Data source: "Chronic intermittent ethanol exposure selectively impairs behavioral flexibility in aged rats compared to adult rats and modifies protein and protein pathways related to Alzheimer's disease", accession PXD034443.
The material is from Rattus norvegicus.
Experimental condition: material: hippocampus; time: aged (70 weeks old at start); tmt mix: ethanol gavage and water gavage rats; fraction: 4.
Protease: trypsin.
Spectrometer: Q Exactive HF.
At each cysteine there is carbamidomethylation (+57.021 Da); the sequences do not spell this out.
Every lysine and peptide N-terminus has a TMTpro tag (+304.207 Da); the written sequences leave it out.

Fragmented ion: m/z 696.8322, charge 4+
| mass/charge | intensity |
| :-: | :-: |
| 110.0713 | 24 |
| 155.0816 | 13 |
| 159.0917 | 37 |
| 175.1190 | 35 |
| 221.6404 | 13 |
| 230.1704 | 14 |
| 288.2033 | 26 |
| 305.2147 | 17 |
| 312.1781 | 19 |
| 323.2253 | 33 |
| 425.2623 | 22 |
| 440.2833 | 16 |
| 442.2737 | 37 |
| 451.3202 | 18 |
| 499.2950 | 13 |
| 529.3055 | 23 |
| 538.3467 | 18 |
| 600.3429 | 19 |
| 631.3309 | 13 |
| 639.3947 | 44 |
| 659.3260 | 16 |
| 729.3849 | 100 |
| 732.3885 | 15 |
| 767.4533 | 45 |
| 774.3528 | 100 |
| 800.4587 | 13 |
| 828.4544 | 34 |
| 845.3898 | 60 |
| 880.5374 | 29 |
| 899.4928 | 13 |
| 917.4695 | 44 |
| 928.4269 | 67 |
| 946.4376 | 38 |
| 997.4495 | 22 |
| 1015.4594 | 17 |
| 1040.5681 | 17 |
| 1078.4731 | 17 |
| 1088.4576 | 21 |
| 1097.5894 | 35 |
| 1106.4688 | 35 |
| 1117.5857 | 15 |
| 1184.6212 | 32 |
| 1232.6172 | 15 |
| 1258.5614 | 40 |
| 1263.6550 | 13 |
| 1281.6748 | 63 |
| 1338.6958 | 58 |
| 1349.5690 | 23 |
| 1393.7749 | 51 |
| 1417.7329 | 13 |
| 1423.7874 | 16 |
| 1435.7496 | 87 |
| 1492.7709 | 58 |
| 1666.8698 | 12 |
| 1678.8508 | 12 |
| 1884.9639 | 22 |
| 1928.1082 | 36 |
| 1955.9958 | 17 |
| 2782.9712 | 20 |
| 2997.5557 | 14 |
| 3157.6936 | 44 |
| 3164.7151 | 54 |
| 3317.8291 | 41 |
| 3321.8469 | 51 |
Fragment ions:
imm H: 110.0713
int GP: 155.0816
imm W: 159.0917
y1+: 175.1190
b1++: 221.6404
cleaved tag: 305.2147
y2+: 312.1781
y3+: 425.2623
b1+: 442.2737
b2+: 499.2950
y4+: 538.3467
a3+: 631.3309
y5+: 639.3947
b3+: 659.3260
y6+: 767.4533
b4+: 774.3528
b5+: 845.3898
y7+: 880.5374
b6-H2O+: 928.4269
b6+: 946.4376
y8+: 1040.5681
a7+: 1078.4731
b7-H2O+: 1088.4576
y9+: 1097.5894
b7+: 1106.4688
y10+: 1184.6212
y11-H2O+: 1263.6550
y11+: 1281.6748
y12+: 1338.6958
b9+: 1349.5690
y13-H2O+: 1417.7329
y13+: 1435.7496
y14+: 1492.7709
y15+: 1678.8508
Best match: HGCDATCWGPGPSGCLQTLLHR [99%]
PTMs: only the fixed ones | Molecular formula: C111[13C]7H183N35[15N]2O35S3 | Precursor mass error: -0.6 ppm | Explained intensity: 57% | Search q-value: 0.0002 | Neutral mass: 2783.300 Da | Order not shown by the fragments: none